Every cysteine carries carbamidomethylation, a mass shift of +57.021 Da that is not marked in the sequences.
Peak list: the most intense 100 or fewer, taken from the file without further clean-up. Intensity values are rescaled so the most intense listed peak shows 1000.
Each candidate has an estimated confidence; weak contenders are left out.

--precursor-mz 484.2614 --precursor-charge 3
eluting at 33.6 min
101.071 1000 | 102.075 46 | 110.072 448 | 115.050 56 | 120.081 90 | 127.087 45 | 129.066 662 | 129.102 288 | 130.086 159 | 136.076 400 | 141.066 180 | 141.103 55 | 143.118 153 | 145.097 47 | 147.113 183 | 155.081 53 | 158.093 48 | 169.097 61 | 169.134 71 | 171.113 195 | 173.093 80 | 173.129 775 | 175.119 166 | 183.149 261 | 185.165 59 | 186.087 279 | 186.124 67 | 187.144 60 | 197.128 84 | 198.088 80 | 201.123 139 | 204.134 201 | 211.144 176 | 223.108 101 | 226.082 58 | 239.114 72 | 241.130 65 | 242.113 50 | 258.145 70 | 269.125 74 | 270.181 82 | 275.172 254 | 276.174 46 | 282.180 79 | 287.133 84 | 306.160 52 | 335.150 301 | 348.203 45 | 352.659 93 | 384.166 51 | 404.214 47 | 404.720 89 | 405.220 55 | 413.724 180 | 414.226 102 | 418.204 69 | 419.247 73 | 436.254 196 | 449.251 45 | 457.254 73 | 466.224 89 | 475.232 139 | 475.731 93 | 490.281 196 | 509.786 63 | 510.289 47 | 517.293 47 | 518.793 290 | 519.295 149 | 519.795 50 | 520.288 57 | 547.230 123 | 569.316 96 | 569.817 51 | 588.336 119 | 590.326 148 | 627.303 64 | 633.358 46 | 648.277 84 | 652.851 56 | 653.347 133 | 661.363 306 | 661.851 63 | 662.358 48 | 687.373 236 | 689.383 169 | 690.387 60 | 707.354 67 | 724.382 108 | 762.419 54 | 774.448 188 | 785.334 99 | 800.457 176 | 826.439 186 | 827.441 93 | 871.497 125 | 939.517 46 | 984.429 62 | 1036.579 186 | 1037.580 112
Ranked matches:
* GAGGATPLHTALEAGK 0.99
PTMs: none
Formula: C62H103N19O21
Monoisotopic mass: 1449.7576 Da
Precursor error: +3.3 ppm
Intensity explained: 47%
Cleavages seen: 12 of 15
Residues the ladder does not order: G1-A2, G4-A5, P7-L8
Labelled peaks: 101.071 = a_2+; 102.075 = a_2+ 13C; 110.072 = immonium H; 129.066 = b_2+; 129.102 = y_1-H2O+; 130.086 = y_1-NH3+; 147.113 = y_1+; 158.093 = a_3+; 186.087 = b_3+; 186.124 = y_2-H2O+; 204.134 = y_2+; 258.145 = y_3-NH3+; 275.172 = y_3+; 276.174 = y_3+ 13C; 287.133 = int(GGAT); 348.203 = int(PLH); 404.214 = y_4+; 404.720 = y_8-H2O++; 405.220 = y_8-H2O++ 13C; 413.724 = y_8++; 414.226 = y_8++ 13C; 449.251 = int(TPLH); 509.786 = y_10-H2O++; 510.289 = y_10-H2O++ 13C; 517.293 = y_5+; 518.793 = y_10++; 519.295 = y_10++ 13C; 519.795 = y_10++ 13C2; 520.288 = int(PLHTA); 569.316 = y_11++; 569.817 = y_11++ 13C; 588.336 = y_6+; 652.851 = y_14-H2O++; 653.347 = y_14-NH3++; 661.851 = y_14++; 662.358 = y_14++ 13C; 689.383 = y_7+; 690.387 = y_7+ 13C; 826.439 = y_8+; 827.441 = y_8+ 13C; 1036.579 = y_10+; 1037.580 = y_10+ 13C

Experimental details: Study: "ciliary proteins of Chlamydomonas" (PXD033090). In terms of species, the sample is from Chlamydomonas reinhardtii. The sample: strain: 21gr (CC-1690, mt+); genotype: wild type; material: cilia. Digest: trypsin. Instrument = Q Exactive HF; fragmentation = HCD.